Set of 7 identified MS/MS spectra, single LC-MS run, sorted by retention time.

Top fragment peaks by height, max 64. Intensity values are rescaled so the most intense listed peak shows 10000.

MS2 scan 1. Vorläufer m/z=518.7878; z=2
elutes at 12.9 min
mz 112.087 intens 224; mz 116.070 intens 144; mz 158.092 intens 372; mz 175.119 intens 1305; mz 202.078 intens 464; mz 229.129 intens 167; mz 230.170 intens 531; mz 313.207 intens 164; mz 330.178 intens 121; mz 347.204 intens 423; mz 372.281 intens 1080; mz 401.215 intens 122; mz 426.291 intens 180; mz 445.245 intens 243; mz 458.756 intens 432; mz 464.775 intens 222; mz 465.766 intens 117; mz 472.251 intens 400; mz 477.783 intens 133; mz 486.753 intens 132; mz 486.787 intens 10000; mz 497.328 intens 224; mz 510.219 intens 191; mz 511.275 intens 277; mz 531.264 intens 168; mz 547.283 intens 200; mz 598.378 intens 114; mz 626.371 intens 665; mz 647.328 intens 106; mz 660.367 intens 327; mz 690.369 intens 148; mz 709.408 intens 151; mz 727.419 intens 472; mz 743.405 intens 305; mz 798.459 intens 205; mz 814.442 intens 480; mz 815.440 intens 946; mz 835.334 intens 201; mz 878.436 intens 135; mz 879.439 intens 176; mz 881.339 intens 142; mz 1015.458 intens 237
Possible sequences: {"[TMT6plex]-M[Oxidation]IAETAR": 0.90}
Calculated monoisotopic mass: 1035.5586 Da
Residues whose order the peaks leave open: A3-E4, T5-A6
Ions assigned: imm. R-NH3 = 112.087, y1-NH3 = 158.092, y1 = 175.119, y2-NH3 = 229.129, whole tag = 230.170, y3-NH3 = 330.178, y3 = 347.204, b2-CH4SO = 426.291, prec-CH4SO 2+ = 486.787, b3-CH4SO = 497.328, y5 = 547.283, b4-CH4SO = 626.371, y6 = 660.367, b4 = 690.369, b5-CH4SO = 727.419, b6-CH4SO = 798.459

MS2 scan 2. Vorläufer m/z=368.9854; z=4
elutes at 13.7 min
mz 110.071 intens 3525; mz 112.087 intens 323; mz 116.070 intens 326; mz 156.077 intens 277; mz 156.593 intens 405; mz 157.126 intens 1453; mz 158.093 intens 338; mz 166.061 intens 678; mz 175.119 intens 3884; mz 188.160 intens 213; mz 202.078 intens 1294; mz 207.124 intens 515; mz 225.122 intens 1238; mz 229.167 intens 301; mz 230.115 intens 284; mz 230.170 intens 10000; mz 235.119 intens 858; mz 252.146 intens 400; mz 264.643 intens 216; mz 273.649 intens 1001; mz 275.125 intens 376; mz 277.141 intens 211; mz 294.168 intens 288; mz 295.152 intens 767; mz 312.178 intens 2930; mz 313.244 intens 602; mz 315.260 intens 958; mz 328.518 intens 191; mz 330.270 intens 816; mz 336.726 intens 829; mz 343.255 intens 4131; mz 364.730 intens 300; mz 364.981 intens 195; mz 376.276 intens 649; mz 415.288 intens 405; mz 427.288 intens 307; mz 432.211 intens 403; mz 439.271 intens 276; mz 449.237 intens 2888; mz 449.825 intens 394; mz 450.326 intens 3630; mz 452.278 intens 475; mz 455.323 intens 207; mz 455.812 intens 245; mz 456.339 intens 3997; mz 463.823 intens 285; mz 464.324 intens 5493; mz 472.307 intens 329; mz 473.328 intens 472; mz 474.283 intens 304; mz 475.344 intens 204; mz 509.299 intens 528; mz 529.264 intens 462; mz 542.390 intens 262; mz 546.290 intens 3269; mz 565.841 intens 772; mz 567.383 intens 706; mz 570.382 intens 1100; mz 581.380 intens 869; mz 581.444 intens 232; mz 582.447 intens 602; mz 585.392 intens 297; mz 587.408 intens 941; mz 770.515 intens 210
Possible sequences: {"[TMT6plex]-ILNK[TMT6plex]PHHR": 0.99}
Calculated monoisotopic mass: 1471.9141 Da
Residues whose order the peaks leave open: none
Ions assigned: imm. H = 110.071, imm. R-NH3 = 112.087, y2 2+ = 156.593, y1-NH3 = 158.093, y1 = 175.119, int. PH-CO = 207.124, y3 2+ = 225.122, whole tag = 230.170, int. PH = 235.119, y4 2+ = 273.649, int. HH = 275.125, y2-H2O = 294.168, y2-NH3 = 295.152, y2 = 312.178, a1 = 315.260, b1 = 343.255, prec-NH3 4+ = 364.730, prec-NH3 4+ iso1 = 364.981, y3-NH3 = 432.211, y3 = 449.237, y5 2+ = 452.278, b4-H2O 2+ = 455.323, b4-NH3 2+ = 455.812, b2 = 456.339, b4 2+ = 464.324, int. NK[TMT6plex] = 472.307, y6 2+ = 509.299, y4-NH3 = 529.264, a3 = 542.390, y4 = 546.290, y7 2+ = 565.841, b3 = 570.382, b6 2+ = 581.380, int. LNK[TMT6plex] = 585.392

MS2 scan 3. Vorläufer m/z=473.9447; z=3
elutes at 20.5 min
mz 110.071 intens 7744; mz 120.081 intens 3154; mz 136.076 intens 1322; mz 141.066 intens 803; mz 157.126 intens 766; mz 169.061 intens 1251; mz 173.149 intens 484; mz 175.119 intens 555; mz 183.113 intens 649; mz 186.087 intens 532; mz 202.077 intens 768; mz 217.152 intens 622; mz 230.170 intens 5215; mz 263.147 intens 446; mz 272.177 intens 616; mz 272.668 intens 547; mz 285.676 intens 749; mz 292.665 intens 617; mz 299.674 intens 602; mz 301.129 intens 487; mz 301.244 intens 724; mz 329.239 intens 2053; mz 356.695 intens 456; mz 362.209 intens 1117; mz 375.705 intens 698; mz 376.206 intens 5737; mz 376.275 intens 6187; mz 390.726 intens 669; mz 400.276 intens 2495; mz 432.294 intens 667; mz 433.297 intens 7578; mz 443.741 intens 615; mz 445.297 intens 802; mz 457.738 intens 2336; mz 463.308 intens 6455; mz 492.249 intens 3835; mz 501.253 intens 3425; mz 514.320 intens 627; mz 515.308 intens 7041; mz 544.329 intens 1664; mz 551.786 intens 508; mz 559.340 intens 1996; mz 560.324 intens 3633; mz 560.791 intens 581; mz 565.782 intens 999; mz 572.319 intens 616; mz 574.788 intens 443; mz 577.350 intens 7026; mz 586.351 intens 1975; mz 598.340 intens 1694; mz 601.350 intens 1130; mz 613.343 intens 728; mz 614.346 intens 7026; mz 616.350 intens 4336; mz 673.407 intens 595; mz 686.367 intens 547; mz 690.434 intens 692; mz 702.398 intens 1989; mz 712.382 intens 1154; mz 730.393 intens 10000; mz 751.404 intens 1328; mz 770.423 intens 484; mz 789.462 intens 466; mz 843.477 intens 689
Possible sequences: {"[TMT6plex]-VADTNLNSK[TMT6plex]": 0.99}
Calculated monoisotopic mass: 1418.8135 Da
Residues whose order the peaks leave open: D3-T4
Ions assigned: whole tag = 230.170, a1 = 301.244, b1 = 329.239, y1 = 376.275, b2 = 400.276, y2-H2O = 445.297, y2 = 463.308, y3-H2O = 559.340, y3-NH3 = 560.324, y3 = 577.350, b4-H2O = 598.340, b4 = 616.350, y4-NH3 = 673.407, y4 = 690.434, a5 = 702.398, b5-H2O = 712.382, b5 = 730.393, b6 = 843.477

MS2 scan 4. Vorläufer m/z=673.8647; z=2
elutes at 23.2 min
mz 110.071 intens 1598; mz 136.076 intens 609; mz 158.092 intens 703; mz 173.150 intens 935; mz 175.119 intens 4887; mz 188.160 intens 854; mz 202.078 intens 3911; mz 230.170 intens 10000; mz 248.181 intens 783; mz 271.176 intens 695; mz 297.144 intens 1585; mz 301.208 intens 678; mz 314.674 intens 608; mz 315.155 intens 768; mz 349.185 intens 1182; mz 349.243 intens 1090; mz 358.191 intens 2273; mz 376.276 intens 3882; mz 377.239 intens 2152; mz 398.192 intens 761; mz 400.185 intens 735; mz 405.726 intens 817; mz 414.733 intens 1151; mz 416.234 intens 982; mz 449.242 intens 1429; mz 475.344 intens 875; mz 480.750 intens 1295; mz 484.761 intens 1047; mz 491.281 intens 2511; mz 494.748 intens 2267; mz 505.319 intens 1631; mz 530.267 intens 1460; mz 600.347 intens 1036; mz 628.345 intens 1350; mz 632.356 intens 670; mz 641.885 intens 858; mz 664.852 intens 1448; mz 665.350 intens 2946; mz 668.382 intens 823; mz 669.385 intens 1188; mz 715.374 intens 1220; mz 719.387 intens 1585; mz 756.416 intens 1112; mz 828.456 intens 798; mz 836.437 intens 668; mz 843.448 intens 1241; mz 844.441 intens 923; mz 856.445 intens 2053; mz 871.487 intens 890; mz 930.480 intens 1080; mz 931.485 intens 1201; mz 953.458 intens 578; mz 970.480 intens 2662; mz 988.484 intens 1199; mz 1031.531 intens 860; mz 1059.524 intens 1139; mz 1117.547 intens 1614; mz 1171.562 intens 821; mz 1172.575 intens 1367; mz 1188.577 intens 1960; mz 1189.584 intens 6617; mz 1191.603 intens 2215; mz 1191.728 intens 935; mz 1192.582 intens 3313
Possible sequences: {"[TMT6plex]-FNHSLC[Carbamidomethyl]ALR": 0.99}
Calculated monoisotopic mass: 1345.7128 Da
Residues whose order the peaks leave open: none
Ions assigned: imm. H = 110.071, y1-NH3 = 158.092, y1 = 175.119, whole tag = 230.170, y2-NH3 = 271.176, b4-H2O 2+ = 349.185, a1 = 349.243, b4 2+ = 358.191, b1 = 377.239, b5-H2O 2+ = 405.726, b5 2+ = 414.733, b2 = 491.281, b6 2+ = 494.748, b7 2+ = 530.267, a3 = 600.347, b3 = 628.345, y5 = 632.356, prec-H2O 2+ = 664.852, prec-NH3 2+ = 665.350, b4 = 715.374, y6 = 719.387, b5 = 828.456, y7 = 856.445, y8-NH3 = 953.458, y8 = 970.480, b6 = 988.484, a7 = 1031.531, b7 = 1059.524

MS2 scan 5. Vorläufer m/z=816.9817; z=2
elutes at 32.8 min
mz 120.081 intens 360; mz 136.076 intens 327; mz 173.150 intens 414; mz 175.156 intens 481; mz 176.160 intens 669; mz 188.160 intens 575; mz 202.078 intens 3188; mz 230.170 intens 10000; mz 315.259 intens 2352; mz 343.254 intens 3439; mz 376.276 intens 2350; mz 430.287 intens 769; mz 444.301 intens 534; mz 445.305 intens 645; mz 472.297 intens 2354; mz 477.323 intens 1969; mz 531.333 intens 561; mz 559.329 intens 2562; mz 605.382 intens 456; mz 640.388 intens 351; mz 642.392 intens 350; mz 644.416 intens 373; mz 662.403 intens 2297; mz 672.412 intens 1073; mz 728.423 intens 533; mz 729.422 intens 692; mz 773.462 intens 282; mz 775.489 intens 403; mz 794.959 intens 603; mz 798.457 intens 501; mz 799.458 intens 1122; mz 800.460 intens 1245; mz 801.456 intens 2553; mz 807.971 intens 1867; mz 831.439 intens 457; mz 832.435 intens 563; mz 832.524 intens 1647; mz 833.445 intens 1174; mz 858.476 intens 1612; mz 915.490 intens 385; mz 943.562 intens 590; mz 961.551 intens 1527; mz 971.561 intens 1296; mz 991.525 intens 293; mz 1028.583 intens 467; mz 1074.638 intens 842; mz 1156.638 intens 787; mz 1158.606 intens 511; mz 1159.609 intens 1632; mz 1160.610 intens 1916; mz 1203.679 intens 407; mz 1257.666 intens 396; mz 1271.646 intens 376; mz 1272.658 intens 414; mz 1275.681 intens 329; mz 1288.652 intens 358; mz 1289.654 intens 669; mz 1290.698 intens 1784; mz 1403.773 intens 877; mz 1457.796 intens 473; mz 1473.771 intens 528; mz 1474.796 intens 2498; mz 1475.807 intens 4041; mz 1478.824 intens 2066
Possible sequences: {"[TMT6plex]-LSEIEGIGQTK[TMT6plex]": 0.99}
Calculated monoisotopic mass: 1631.9500 Da
Residues whose order the peaks leave open: none
Ions assigned: whole tag = 230.170, a1 = 315.259, b1 = 343.254, y1 = 376.276, b2 = 430.287, y2 = 477.323, a3 = 531.333, b3 = 559.329, y3 = 605.382, a4 = 644.416, y4 = 662.403, b4 = 672.412, a5 = 773.462, y5 = 775.489, b5 = 801.456, prec-H2O 2+ = 807.971, b6 = 858.476, a7 = 943.562, y7 = 961.551, b7 = 971.561, b8 = 1028.583, y8 = 1074.638, b9 = 1156.638, y9 = 1203.679, y10 = 1290.698

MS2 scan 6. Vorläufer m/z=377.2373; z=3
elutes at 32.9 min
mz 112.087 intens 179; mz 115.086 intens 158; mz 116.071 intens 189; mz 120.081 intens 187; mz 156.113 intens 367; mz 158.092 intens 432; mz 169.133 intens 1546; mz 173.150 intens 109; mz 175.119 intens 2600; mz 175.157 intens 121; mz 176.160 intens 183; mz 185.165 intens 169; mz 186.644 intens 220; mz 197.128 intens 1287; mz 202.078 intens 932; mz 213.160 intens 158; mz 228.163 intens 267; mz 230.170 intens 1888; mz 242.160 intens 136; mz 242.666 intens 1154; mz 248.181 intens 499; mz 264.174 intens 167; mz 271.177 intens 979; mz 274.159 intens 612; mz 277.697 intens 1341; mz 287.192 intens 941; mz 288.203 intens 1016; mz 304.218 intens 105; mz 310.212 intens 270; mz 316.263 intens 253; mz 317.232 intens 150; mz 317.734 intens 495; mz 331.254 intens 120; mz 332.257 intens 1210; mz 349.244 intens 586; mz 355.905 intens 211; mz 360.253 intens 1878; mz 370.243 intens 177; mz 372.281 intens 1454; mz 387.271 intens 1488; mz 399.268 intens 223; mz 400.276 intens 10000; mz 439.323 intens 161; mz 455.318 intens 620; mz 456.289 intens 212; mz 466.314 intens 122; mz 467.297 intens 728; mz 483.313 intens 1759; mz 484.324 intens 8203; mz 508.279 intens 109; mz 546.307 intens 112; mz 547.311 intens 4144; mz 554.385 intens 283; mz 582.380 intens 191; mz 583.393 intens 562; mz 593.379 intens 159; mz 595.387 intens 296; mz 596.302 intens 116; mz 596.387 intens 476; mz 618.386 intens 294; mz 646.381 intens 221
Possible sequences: {"[TMT6plex]-GLM[Oxidation]VPVLR": 0.99}
Calculated monoisotopic mass: 1128.6892 Da
Residues whose order the peaks leave open: none
Ions assigned: imm. R-NH3 = 112.087, y1-NH3 = 158.092, int. VP-CO = 169.133, y1 = 175.119, int. VL-CO = 185.165, int. VP = 197.128, int. VL = 213.160, whole tag = 230.170, y4 2+ = 242.666, y2-NH3 = 271.177, b1 = 287.192, y2 = 288.203, int. PVL = 310.212, prec-CH4SO 3+ = 355.905, y3-NH3 = 370.243, a2 = 372.281, y3 = 387.271, b2 = 400.276, y4-H2O = 466.314, y4-NH3 = 467.297, b3-CH4SO = 483.313, y4 = 484.324, b3 = 547.311, b4-CH4SO = 582.380, y5 = 583.393, a4 = 618.386, b4 = 646.381

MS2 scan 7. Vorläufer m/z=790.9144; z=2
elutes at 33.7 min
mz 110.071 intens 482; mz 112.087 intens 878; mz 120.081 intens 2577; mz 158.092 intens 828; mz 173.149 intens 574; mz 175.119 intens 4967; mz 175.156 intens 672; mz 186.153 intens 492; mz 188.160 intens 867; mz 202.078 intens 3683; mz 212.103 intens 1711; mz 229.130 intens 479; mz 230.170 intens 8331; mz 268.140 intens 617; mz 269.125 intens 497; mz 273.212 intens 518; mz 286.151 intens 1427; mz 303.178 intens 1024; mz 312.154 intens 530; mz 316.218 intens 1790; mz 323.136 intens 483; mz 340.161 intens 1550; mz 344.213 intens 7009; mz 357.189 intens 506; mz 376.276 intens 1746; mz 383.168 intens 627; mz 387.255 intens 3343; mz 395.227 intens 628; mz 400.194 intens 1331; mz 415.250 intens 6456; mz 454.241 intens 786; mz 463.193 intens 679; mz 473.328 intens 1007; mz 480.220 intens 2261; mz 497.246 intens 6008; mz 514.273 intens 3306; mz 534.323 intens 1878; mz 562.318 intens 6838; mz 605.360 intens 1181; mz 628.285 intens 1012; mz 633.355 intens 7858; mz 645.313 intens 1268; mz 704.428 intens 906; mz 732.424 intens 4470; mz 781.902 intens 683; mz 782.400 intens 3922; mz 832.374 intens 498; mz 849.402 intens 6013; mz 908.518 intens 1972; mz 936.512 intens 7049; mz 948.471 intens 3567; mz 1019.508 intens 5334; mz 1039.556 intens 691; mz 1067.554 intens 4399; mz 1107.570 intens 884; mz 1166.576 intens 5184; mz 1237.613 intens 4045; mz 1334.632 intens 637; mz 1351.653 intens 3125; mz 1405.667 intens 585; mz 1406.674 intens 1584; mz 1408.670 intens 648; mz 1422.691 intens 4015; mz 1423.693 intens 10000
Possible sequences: {"[TMT6plex]-NAFAVGFMPNQR": 0.99}
Calculated monoisotopic mass: 1579.8132 Da
Residues whose order the peaks leave open: G6-F7, P9-N10
Ions assigned: imm. R-NH3 = 112.087, imm. F = 120.081, y1-NH3 = 158.092, y1 = 175.119, int. PN = 212.103, whole tag = 230.170, y2-NH3 = 286.151, y2 = 303.178, a1 = 316.218, int. PNQ = 340.161, b1 = 344.213, a2 = 387.255, y3-NH3 = 400.194, b2 = 415.250, y4-NH3 = 497.246, y4 = 514.273, a3 = 534.323, b3 = 562.318, a4 = 605.360, y5-NH3 = 628.285, b4 = 633.355, y5 = 645.313, a5 = 704.428, b5 = 732.424, prec-H2O 2+ = 781.902, prec-NH3 2+ = 782.400, y7-NH3 = 832.374, y7 = 849.402, a7 = 908.518, b7 = 936.512, y8 = 948.471, y9 = 1019.508, a8 = 1039.556, b8 = 1067.554, y10 = 1166.576, y11 = 1237.613

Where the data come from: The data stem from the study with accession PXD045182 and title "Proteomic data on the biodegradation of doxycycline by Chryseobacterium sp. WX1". Species: Chryseobacterium sp. P567. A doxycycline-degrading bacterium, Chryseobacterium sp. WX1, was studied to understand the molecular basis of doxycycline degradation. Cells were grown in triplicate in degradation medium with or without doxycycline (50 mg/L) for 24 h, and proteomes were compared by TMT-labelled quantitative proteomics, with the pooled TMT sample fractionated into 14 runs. Conditions of this sample: strain: WX1; material: cells; time: 24 h; medium: doxycycline degradation medium. The protease here was trypsin. Mass spectrometer Orbitrap Exploris 480, fragmentation HCD.